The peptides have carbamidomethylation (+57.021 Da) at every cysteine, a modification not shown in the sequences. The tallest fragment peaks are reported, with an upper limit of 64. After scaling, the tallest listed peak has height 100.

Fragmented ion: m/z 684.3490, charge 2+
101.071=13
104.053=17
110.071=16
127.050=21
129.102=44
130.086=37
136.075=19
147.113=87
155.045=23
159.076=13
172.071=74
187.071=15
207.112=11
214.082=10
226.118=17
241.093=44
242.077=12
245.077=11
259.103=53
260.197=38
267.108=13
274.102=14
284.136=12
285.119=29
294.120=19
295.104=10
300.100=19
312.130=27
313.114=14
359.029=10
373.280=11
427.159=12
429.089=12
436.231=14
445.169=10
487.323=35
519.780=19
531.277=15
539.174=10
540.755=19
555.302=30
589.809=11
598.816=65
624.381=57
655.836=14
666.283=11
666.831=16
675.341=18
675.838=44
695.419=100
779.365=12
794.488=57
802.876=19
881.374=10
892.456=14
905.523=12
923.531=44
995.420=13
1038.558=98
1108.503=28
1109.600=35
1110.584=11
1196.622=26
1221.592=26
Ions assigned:
110.071	H immonium
129.102	y(1)-H2O
130.086	y(1)-NH3
147.113	y(1)
155.045	b(2)-NH3
159.076	internal SA
172.071	b(2)
187.071	internal AD
241.093	b(3)-H2O
242.077	b(3)-NH3
245.077	internal DE
259.103	b(3)
260.197	y(2)
274.102	internal SAD
312.130	b(4)-H2O
313.114	b(4)-NH3
373.280	y(3)
427.159	b(5)-H2O
436.231	internal AHNL
445.169	b(5)
487.323	y(4)
519.780	y(9)++
555.302	y(10)++
589.809	y(11)-H2O++
598.816	y(11)++
624.381	y(5)
655.836	y(12)++
675.341	precursor-H2O++
675.838	precursor-NH3++
695.419	y(6)
794.488	y(7)
881.374	b(9)
905.523	y(8)-H2O
923.531	y(8)
995.420	b(10)
1038.558	y(9)
1108.503	b(11)
1109.600	y(10)
1196.622	y(11)
1221.592	b(12)
Sequence: GNSADEVAHNLLK 99%
Bonds covered: 12 of 12 | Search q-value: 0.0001 | Residues the ladder does not order: none

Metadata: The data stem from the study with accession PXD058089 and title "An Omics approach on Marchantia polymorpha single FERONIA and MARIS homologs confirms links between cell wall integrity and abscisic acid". The sample derives from Marchantia polymorpha. Experimental condition: run type: fraction series; material: thallus with rhizoids; pooled conditions: Tak-1, Tak-2, Mpfer-1, Mpmri-1; extract: strong cation exchange fractionation; fraction: SCX fraction 6. Peptides were produced with trypsin as the protease. Measured on Q Exactive Plus (HCD).